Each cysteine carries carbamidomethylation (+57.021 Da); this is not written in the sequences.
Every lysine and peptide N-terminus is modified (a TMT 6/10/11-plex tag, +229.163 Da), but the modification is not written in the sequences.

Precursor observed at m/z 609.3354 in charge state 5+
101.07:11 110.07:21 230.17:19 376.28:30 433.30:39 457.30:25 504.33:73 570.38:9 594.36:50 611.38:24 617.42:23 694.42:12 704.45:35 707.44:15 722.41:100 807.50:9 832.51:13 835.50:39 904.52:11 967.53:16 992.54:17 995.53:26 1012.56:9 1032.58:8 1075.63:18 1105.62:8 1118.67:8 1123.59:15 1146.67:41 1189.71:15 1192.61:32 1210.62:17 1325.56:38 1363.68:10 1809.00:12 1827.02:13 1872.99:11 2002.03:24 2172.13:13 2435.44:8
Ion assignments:
ion	m/z
y1+	376.28
y2+	504.33
b3+	570.38
b4+	707.44
b12+	1872.99
b13+	2002.03
b15+	2172.13
immonium Q	101.07
immonium H	110.07
whole tag	230.17
Candidates, best first:
* VLQHYQESDKGEELGPGNVQK [85%]
* another sequence or form [15%]
PTMs: only the fixed ones | Elemental formula: C125[13C]12H219N32[15N]3O42 | Theoretical neutral mass: 3041.6390 Da | Precursor neutral mass: 3041.641 Da

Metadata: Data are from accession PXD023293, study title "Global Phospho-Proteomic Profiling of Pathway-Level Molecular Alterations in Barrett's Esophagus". In terms of species, the sample is from Homo sapiens. Sample details: material: esophageal biopsy; multiplexed: Barrett's esophagus, paired adjacent normal and non-Barrett's control biopsies. Cleavage enzyme: trypsin. These spectra were measured on Q Exactive HF-X. Where isotope peaks gave a fragment's charge, it was converted to its singly charged m/z.